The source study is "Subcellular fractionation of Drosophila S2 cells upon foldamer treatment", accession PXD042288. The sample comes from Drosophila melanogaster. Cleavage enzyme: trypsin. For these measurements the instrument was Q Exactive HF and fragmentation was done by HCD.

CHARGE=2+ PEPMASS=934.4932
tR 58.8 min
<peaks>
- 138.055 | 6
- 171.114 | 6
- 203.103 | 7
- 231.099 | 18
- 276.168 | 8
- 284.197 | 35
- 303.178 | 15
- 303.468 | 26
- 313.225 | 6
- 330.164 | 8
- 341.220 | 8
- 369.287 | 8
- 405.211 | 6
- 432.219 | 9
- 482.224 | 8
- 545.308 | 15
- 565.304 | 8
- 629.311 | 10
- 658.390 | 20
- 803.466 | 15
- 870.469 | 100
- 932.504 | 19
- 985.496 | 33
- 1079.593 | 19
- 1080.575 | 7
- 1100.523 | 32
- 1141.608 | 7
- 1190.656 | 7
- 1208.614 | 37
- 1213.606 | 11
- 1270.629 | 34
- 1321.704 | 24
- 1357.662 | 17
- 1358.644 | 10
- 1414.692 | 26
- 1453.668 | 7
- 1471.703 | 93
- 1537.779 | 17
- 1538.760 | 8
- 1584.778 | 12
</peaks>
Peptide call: IGIIGGSGLDDPDILEQR [firm, 99%]
Modifications: none
Theoretical neutral mass: 1866.9687 Da
Source protein: S-methyl-5'-thioadenosine phosphorylase (Mtap, Q9V813)
Location: 18-35
Residues the ladder does not order: I1-G2, P12-D13, Q17-R18
Ion assignments: 171.114: b2, 284.197: b3, 303.178: y2, 341.220: internal GIIG, 432.219: y3, 545.308: y4, 658.390: y5, 870.469: y7, 985.496: y8, 1100.523: y9, 1213.606: y10, 1270.629: y11, 1357.662: y12, 1414.692: y13, 1471.703: y14, 1584.778: y15
Probable co-eluting peptide: TEVSEIEFESVIVETR (2+, m/z 933.97): 231.099: b2, 276.168: y2, 330.164: b3, 405.211: y3, 803.466: y7, 932.504: y8, 1208.614: y10, 1321.704: y11, 1537.779: y13